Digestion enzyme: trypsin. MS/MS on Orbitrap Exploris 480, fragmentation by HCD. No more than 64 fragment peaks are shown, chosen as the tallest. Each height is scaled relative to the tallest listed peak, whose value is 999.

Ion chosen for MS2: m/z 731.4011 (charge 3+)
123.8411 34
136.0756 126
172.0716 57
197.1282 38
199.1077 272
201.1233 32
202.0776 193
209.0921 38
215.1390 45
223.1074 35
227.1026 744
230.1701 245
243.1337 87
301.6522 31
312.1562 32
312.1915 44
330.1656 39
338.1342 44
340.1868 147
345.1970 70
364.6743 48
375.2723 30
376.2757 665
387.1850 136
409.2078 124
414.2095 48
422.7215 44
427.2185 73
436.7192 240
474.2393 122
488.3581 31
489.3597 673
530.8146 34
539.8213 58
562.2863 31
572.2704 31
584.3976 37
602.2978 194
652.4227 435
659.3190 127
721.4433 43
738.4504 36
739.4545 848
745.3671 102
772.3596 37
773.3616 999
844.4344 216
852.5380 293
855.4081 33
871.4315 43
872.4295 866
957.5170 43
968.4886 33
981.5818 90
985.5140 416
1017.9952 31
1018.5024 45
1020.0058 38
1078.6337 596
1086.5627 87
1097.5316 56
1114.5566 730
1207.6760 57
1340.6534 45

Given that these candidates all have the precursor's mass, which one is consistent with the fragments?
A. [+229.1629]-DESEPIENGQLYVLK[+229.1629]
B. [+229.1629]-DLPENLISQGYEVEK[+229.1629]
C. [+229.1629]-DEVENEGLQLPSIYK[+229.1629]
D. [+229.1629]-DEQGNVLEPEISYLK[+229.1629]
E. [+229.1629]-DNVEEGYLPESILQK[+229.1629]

[+229.1629]-DEQGNVLEPEISYLK[+229.1629] (D). Count of matched b and y ions: 4 for A, 2 for B, 5 for C, 18 for D and 2 for E.

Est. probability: 0.99
Peak assignments: 773.3616 b5; 872.4295 b6; 739.4545 y4; 227.1026 internal-EP; 1114.5566 b8; 489.3597 y2; 376.2757 y1; 1078.6337 y7; 652.4227 y3; 985.5140 b7; 852.5380 y5; 199.1077 internal-EP-CO; 230.1701 tag ion; 844.4344 a6; 602.2978 b3; 340.1868 internal-LEP; 659.3190 b4; 136.0756 immonium Y; 474.2393 b2; 745.3671 a5; 981.5818 y6; 1086.5627 a8; 243.1337 internal-LE; 427.2185 internal-PEIS; 345.1970 b1; 539.8213 y7++; 1207.6760 y8; 172.0716 internal-GN; 1097.5316 b8-NH3; 1340.6534 b10; 215.1390 internal-LE-CO; 721.4433 y4-H2O; 957.5170 a7; 330.1656 internal-EIS; 209.0921 internal-EP-H2O; 530.8146 y7-H2O++; 855.4081 b6-NH3; 968.4886 b7-NH3; 312.1562 internal-EIS-H2O; 201.1233 internal-IS